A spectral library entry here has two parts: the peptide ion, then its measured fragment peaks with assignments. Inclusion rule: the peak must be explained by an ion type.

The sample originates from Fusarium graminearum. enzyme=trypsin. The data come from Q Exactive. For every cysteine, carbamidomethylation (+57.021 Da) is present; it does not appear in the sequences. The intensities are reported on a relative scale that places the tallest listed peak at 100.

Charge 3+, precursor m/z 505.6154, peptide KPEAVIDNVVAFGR
112.088 / 2 "imm R-NH3"
120.081 / 11 "imm F"
143.119 / 5 "int AV-CO"
158.093 / 7 "y1-NH3+"
171.113 / 6 "int AV"
175.119 / 12 "y1+"
191.118 / 6 "int AF-CO"
205.098 / 2 "int FG"
215.114 / 10 "y2-NH3+"
219.113 / 3 "int AF"
226.155 / 4 "b2+"
229.119 / 4 "int ID"
230.077 / 7 "int DN"
232.141 / 7 "y2+"
298.140 / 8 "int PEA"
337.189 / 3 "b3-H2O+"
343.163 / 4 "int IDN"
355.198 / 3 "b3+"
362.183 / 12 "y3-NH3+"
379.210 / 26 "y3+"
397.209 / 8 "int PEAV"
426.236 / 6 "b4+"
433.219 / 4 "y4-NH3+"
434.232 / 3 "b8++"
450.247 / 93 "y4+"
497.310 / 3 "a5+"
507.292 / 2 "b5-H2O+"
510.296 / 3 "int PEAVI"
525.305 / 33 "b5+"
549.316 / 100 "y5+"
625.319 / 3 "int PEAVID"
638.388 / 17 "b6+"
648.384 / 6 "y6+"
735.409 / 2 "b7-H2O+"
753.417 / 22 "b7+"
762.423 / 3 "y7+"
849.445 / 5 "b8-H2O+"
850.437 / 10 "b8-NH3+"
867.460 / 47 "b8+"
949.500 / 4 "b9-NH3+"
966.525 / 16 "b9+"
Certainty: 99%

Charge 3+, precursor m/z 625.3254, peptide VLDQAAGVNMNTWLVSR
129.103 / 12 "int GV-CO"
157.098 / 7 "int GV"
159.092 / 34 "imm W"
175.119 / 21 "y1+"
185.165 / 60 "a2+"
200.103 / 10 "int QA"
213.161 / 28 "b2+"
214.119 / 6 "int VN"
216.099 / 6 "int NT"
218.096 / 6 "int NM-CO"
244.093 / 35 "int DQ"
245.125 / 11 "y2-NH3+"
246.092 / 11 "int NM"
260.140 / 7 "int TW-CO"
262.151 / 35 "y2+"
271.141 / 13 "int QAA"
288.135 / 8 "int TW"
300.171 / 7 "int WL"
315.131 / 29 "int DQA"
322.182 / 7 "y5-NH3++"
328.190 / 14 "b3+"
357.178 / 11 "int LDQ"
361.220 / 49 "y3+"
386.166 / 7 "int DQAA"
428.212 / 9 "int LDQA"
429.234 / 6 "y7-H2O++"
456.245 / 6 "b4+"
474.305 / 100 "y4+"
527.286 / 10 "b5+"
598.321 / 6 "b6+"
637.331 / 7 "b7-H2O+"
638.316 / 7 "b7-NH3+"
655.343 / 17 "b7+"
660.385 / 93 "y5+"
743.418 / 6 "y6-H2O+"
754.412 / 13 "b8+"
761.434 / 60 "y6+"
851.428 / 6 "b9-NH3+"
857.466 / 26 "y7-H2O+"
858.453 / 29 "y7-NH3+"
868.459 / 13 "b9+"
875.476 / 67 "y7+"
988.505 / 10 "y8-H2O+"
989.500 / 16 "y8-NH3+"
1006.516 / 19 "y8+"
1102.547 / 14 "y9-H2O+"
1103.539 / 25 "y9-NH3+"
1120.566 / 24 "y9+"
1258.640 / 9 "y11-H2O+"
1259.617 / 12 "y11-NH3+"
1276.644 / 7 "y11+"
1330.662 / 7 "y12-NH3+"
Certainty: 99%

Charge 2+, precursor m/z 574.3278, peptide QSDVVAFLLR
84.045 / 18 "imm Q-NH3"
86.097 / 20 "imm L/I"
88.040 / 12 "imm D"
101.072 / 17 "a1+"
120.081 / 11 "imm F"
158.093 / 3 "y1-NH3+"
171.149 / 2 "int VV-CO"
175.120 / 29 "y1+"
188.103 / 8 "a2+"
198.088 / 17 "b2-H2O+"
199.072 / 10 "b2-NH3+"
199.145 / 2 "int VV"
216.098 / 11 "b2+"
219.114 / 3 "int AF"
271.177 / 7 "y2-NH3+"
288.204 / 8 "y2+"
313.115 / 26 "b3-H2O+"
314.098 / 14 "b3-NH3+"
318.183 / 3 "int VAF"
331.125 / 10 "b3+"
332.198 / 5 "int AFL"
384.262 / 5 "y3-NH3+"
401.288 / 12 "y3+"
402.199 / 3 "a4+"
412.183 / 12 "b4-H2O+"
413.167 / 23 "b4-NH3+"
430.193 / 4 "b4+"
511.250 / 7 "b5-H2O+"
512.237 / 8 "b5-NH3+"
531.330 / 4 "y4-NH3+"
548.357 / 28 "y4+"
565.324 / 61 "prec-H2O++"
582.288 / 5 "b6-H2O+"
583.275 / 2 "b6-NH3+"
619.394 / 100 "y5+"
718.463 / 84 "y6+"
729.356 / 4 "b7-H2O+"
817.531 / 26 "y7+"
842.443 / 3 "b8-H2O+"
932.560 / 38 "y8+"
1019.589 / 17 "y9+"
Certainty: 99%

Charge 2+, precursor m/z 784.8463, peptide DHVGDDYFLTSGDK
110.072 / 8 "imm H"
120.081 / 3 "imm F"
129.103 / 5 "y1-H2O+"
130.086 / 3 "y1-NH3+"
136.076 / 1 "imm Y"
147.113 / 5 "y1+"
209.140 / 2 "int HV-CO"
225.099 / 15 "a2+"
235.084 / 9 "b2-H2O+"
237.134 / 3 "int HV"
253.094 / 100 "b2+"
262.141 / 4 "y2+"
311.139 / 1 "int YF"
319.161 / 5 "y3+"
334.151 / 7 "b3-H2O+"
352.162 / 28 "b3+"
361.134 / 2 "int TSGD"
362.208 / 1 "int FLT"
388.182 / 1 "y4-H2O+"
394.123 / 2 "int DDY"
406.195 / 17 "y4+"
426.166 / 2 "int DYF"
507.242 / 19 "y5+"
524.210 / 2 "b5+"
620.327 / 10 "y6+"
621.234 / 2 "b6-H2O+"
639.238 / 5 "b6+"
727.336 / 3 "y13++"
767.389 / 5 "y7+"
775.836 / 2 "prec-H2O++"
802.304 / 5 "b7+"
921.377 / 2 "a8+"
930.464 / 7 "y8+"
949.376 / 6 "b8+"
1045.487 / 5 "y9+"
1062.457 / 3 "b9+"
1063.459 / 3 "b9+ M+1"
1160.516 / 3 "y10+"
1199.525 / 2 "y11-H2O+"
1217.535 / 31 "y11+"
1298.595 / 2 "y12-H2O+"
1316.608 / 17 "y12+"
Certainty: 99%